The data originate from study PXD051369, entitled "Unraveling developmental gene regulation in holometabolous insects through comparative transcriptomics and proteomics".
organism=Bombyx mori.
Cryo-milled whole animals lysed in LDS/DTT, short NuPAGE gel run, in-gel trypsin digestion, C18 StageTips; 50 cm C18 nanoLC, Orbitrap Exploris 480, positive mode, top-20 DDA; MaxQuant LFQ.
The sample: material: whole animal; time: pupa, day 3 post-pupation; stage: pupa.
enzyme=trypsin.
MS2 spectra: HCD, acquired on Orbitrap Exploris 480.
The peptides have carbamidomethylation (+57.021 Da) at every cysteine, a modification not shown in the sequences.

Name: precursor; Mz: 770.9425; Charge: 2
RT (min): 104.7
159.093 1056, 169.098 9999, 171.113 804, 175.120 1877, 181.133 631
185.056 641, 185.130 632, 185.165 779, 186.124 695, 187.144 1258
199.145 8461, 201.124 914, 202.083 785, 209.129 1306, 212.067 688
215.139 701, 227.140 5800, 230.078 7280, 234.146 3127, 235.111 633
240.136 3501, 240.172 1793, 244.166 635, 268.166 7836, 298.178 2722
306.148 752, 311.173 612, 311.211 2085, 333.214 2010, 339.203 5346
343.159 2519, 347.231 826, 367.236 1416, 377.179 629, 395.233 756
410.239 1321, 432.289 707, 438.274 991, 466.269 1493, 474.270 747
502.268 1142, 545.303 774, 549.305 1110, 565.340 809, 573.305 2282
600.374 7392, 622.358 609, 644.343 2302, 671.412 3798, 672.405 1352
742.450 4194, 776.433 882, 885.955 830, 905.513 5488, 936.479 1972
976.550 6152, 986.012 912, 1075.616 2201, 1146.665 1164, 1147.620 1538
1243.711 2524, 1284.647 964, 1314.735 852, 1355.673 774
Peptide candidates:
#1 (ac)-AIAPAVAYAAPAVVSK (prob. 85%)
Modified residues: acetylation on the N-terminus
Molecular formula: C72H117N17O20
Calculated mass: 1539.8661 Da
Mass error: +2.8 ppm
Share of listed intensity explained: 69%
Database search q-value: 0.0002
Measured neutral mass: 1539.870 Da
Residues whose order the peaks leave open: A1-I2, P11-V13, S15-K16
Annotation:
- 169.098: internal AP
- 199.145: a2
- 268.166: internal PAV
- 600.374: y6
- 976.550: y10
- 227.140: b2
- 905.513: y9
- 339.203: internal APAV
- 742.450: y8
- 671.412: y7
- 240.136: internal APA
- 234.146: y2
- 298.178: b3
- 1243.711: y13
- 573.305: internal PAVAYA
- 1075.616: y11
- 333.214: y3
- 466.269: b5
- 367.236: a4
- 209.129: b2-H2O
- 1146.665: y12
- 502.268: internal PAVAY
- 438.274: a5
- 565.340: b6
- 171.113: internal AV
- 395.233: b4
- 306.148: internal AYA
- 235.111: internal AY
- 185.130: internal IA
- 311.173: internal AAPA
- 622.358: y13++